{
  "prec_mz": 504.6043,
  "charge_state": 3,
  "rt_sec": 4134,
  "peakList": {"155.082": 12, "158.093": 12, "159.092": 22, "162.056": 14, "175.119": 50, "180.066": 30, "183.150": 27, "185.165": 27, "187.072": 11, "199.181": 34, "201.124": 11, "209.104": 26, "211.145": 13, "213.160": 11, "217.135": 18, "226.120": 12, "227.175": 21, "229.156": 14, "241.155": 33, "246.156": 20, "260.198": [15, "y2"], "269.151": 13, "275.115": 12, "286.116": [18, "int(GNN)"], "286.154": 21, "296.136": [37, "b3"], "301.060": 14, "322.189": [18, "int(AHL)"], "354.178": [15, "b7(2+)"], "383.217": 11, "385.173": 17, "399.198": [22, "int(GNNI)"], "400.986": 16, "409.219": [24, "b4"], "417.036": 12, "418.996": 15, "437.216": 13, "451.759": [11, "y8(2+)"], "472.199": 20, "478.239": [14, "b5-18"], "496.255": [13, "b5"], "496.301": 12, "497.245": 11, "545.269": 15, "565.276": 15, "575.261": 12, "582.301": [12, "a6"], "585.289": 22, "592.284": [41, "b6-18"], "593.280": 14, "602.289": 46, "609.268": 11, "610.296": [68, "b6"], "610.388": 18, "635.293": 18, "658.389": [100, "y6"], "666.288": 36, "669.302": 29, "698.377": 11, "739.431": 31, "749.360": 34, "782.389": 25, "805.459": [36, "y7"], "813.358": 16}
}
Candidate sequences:
  SAHLSNPFGNNILK: 0.99
PTMs: none
Elemental formula: C67H106N20O20
Precursor error: +1.2 ppm
Backbone bonds with an ion: 7 of 13
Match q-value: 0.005
Protein: Chlorophyll a-b binding protein, chloroplastic (LhcI-3, Q75VY8)
Position in protein: 216-229
Protein's organism: Chlamydomonas reinhardtii
Neutral mass: 1510.791 Da
Stretches of unproven order: S1-H3, G9-I12, L13-K14

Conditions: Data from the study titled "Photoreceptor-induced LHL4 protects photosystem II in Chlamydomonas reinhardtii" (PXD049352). Origin (species): Chlamydomonas reinhardtii. Mildly lysed cells crosslinked with DMTMM, thylakoids purified and separated by BN-PAGE; LHL4 bands excised, re-crosslinked, in-gel digested; 180 min LC gradient, Orbitrap Exploris 480, stepped HCD, charge 3-8. Proteins were digested with trypsin. Instrument = Orbitrap Exploris 480.